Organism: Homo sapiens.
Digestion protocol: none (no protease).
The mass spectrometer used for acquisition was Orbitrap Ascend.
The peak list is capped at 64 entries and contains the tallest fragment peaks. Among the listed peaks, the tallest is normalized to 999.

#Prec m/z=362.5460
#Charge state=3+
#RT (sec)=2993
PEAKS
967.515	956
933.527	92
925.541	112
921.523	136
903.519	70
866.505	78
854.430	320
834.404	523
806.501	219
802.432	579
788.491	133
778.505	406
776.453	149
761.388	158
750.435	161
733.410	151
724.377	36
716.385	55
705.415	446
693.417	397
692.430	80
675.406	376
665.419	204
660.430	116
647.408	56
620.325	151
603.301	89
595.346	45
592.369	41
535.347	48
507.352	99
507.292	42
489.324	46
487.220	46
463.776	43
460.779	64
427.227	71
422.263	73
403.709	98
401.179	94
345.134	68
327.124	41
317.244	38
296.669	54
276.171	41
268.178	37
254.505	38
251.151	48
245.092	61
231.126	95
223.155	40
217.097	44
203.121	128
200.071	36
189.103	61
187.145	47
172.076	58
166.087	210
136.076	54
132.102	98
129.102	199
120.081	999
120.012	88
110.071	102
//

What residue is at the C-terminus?
F (phenylalanine).

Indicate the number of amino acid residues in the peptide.
9 residues in total.

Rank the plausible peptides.
RKHLGTLNF
Confidence: confident
Alternatives: n/a

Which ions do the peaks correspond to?
120.08 = Imm-F, 778.51 = a7, 693.42 = b6, 675.41 = b6-H2O, 806.50 = b7, 166.09 = y1, 665.42 = a6, 788.49 = b7-H2O, 203.12 = b3-NH3++, 110.07 = Imm-H, 507.35 = a4, 422.26 = b3, 903.52 = b8-NH3, 460.78 = b8++, 535.35 = b4, 592.37 = b5, 268.18 = b4++